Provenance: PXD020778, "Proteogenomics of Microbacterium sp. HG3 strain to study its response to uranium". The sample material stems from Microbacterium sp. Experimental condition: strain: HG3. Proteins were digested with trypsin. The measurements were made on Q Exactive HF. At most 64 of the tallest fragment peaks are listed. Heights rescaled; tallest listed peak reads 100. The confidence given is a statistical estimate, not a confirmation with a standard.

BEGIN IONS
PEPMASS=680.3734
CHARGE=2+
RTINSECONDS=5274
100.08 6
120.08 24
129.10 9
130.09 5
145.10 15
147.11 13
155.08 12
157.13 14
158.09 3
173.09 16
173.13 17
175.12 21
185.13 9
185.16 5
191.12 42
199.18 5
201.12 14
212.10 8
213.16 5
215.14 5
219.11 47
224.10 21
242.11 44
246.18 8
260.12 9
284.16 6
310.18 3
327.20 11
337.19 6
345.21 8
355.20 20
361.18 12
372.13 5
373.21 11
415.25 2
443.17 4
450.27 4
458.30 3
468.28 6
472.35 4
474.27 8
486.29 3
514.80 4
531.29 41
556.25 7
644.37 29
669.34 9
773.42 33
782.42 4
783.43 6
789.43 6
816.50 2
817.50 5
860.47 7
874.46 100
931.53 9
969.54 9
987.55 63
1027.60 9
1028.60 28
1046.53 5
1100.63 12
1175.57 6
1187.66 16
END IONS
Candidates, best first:
1) ATSLLTELGLGER (0.90)
Theoretical neutral mass: 1358.7405 Da; Intensity explained: 59%; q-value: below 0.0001
Labelled peaks: 145.10 (a2), 155.08 (b2-H2O), 158.09 (y1-NH3), 173.09 (b2), 173.13 (SL-CO internal), 175.12 (y1), 201.12 (SL internal), 215.14 (LT internal), 242.11 (b3-H2O), 260.12 (b3), 345.21 (a4), 355.20 (b4-H2O), 361.18 (y3), 373.21 (b4), 415.25 (TSLL internal), 458.30 (a5), 468.28 (b5-H2O), 474.27 (y4), 486.29 (b5), 531.29 (y5), 644.37 (y6), 773.42 (y7), 874.46 (y8), 969.54 (y9-H2O), 987.55 (y9), 1100.63 (y10), 1187.66 (y11)